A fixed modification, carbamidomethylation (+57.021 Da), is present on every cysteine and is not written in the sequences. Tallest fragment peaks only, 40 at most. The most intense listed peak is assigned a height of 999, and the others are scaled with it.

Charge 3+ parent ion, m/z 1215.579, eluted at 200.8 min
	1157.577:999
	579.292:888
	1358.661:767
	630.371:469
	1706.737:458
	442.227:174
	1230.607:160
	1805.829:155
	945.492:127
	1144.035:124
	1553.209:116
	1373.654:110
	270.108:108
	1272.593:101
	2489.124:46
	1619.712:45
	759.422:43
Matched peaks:
mz,ion
1157.577,y(9)
579.292,y(9)(2+)
1358.661,b(12)
630.371,y(5)
1706.737,y(14)
442.227,b(4)
1230.607,b(11)
1805.829,y(15)
945.492,y(7)
1144.035,y(20)(2+)
1373.654,y(11)
270.108,internal PGD
1272.593,y(10)
1619.712,y(13)
759.422,y(6)
First choice: VINDVSEMDKVQPGDVLVSDMTDPDWEPVMKR
Confidence: 90%
Modified residues: none
Share of listed intensity explained: 97%
Species: Pseudomonas putida
Residues whose order the peaks leave open: V1-D4, V5-V11, P13-L17, D20-M21, P24-D25, P28-R32

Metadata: The sample was prepared from Pseudomonas putida KT2440. The protease used was trypsin. Instrument of acquisition: LTQ Orbitrap XL.